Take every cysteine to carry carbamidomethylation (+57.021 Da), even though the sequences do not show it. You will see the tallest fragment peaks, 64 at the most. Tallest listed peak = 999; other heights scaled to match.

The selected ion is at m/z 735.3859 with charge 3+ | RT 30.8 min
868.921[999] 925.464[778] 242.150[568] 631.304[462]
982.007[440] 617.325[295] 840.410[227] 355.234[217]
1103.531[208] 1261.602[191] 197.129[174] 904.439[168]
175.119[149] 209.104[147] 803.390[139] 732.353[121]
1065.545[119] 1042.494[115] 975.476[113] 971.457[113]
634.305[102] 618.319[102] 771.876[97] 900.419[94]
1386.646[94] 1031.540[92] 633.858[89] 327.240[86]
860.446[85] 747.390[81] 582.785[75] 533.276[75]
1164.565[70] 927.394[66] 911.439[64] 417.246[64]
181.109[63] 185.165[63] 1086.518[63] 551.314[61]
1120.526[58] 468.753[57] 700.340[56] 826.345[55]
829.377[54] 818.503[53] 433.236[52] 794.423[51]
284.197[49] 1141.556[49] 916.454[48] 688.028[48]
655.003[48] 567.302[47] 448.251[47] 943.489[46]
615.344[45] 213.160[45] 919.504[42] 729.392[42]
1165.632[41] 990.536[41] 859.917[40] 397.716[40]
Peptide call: AAVLLGHRPADQATADAELER
Confidence: near certain
Alternatives: none
Mods: none
Formula: C93H154N30O32
Calculated monoisotopic mass: 2203.1345 Da
Explained intensity: 64%
Protein: Aminoglycoside phospho-transferase (FRAAL5493, Q0REI4)
Protein positions: 407-427
Protein's organism: Frankia alni
Assigned peaks: 175.12 is y1+; 185.17 is internal-VL-CO; 213.16 is internal-VL; 242.15 is b3+; 284.20 is internal-AVL; 327.24 is a4+; 355.23 is b4+; 417.25 is y3+; 551.31 is b11++; 615.34 is b12++; 617.33 is y5+; 655.00 is y18+++; 688.03 is y19+++; 732.35 is y6+; 771.88 is y14++; 794.42 is b16++; 803.39 is y7+; 818.50 is b8+; 840.41 is y15++; 859.92 is y16-H2O++; 868.92 is y16++; 904.44 is y8+; 916.45 is y17-H2O++; 925.46 is y17++; 975.48 is y9+; 982.01 is y18++; 1031.54 is y19++; 1086.52 is y10-NH3+; 1103.53 is y10+; 1386.65 is y13+

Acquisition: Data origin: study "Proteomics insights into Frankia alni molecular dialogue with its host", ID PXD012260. The sample was obtained from Frankia alni ACN14a. Sample details: strain: ACN14a. Proteins were subjected to digestion with trypsin. Instrument: Q Exactive.